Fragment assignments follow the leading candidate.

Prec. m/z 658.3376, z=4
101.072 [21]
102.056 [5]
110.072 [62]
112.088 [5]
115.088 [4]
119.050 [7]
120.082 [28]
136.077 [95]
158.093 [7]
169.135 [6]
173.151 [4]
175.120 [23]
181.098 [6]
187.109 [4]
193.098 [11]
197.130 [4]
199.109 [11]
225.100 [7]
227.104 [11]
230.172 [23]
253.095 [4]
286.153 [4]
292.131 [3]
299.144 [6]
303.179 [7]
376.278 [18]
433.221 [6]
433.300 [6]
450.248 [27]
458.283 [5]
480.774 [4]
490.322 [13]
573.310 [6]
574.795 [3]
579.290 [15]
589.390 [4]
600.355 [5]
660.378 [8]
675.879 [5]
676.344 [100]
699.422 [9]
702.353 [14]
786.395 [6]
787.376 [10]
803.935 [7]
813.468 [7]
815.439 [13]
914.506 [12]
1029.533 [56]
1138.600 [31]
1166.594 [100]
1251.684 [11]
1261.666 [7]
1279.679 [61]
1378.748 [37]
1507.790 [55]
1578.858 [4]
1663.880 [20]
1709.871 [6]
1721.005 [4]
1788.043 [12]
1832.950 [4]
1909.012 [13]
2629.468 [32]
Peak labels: 175.120 (y1 +R); 303.179 (y3 +GA); 450.248 (y4 +F); 579.290 (y5 +E); 676.344 (y6 +P); 458.283 (b2 +[TMT6plex]-LD); 573.310 (b3 +D); 702.353 (b4 +E); 815.439 (b5 +L); 914.506 (b6 +V); 1029.533 (b7 +D); 1166.594 (b8 +H); 1279.679 (b9 +L); 1378.748 (b10 +V); 1507.790 (b11 +E); 803.935 (b12^2 +V); 1663.880 (b13 +G); 158.093 (y1-17); 286.153 (y3-17); 433.221 (y4-17); 786.395 (y7-18); 787.376 (y7-17); 574.795 (b8-18^2); 1261.666 (b9-18); 1138.600 (a8); 1251.684 (a9); 199.109 (internal-PE-28); 225.100 (internal-DH-28); 227.104 (internal-PE); 253.095 (internal-DH); 292.131 (internal-YQ); 101.072 (immonium Q); 102.056 (immonium E); 110.072 (immonium H); 112.088 (immonium R-17); 120.082 (immonium F); 136.077 (immonium Y); 230.172 (whole tag)
Likeliest peptide: [TMT6plex]-LDDELVDHLVEVGYQPEFGAR (prob. 99%)
Molecular formula: C115[13C]4H181N28[15N]O38 | Calculated mass: 2629.3227 Da | Matched intensity: 82% | Backbone bonds with an ion: 17 of 20 | From protein: ATP-dependent Clp protease ATP-binding subunit (clpC2, Q0K1F3) | Location: 827-847 | Stretches of unproven order: L1-D2, Y14-Q15, G19-A20

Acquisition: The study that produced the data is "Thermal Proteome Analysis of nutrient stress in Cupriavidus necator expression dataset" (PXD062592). The sample was taken from Cupriavidus necator H16. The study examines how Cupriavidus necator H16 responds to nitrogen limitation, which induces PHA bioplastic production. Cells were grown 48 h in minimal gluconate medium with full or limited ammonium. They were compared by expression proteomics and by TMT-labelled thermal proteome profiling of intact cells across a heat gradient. The sample: strain: H16; material: cells. Proteolysis: trypsin. Acquisition was done on Q Exactive. Processing: isotope clusters collapsed and converted to charge 1; other peaks left as measured.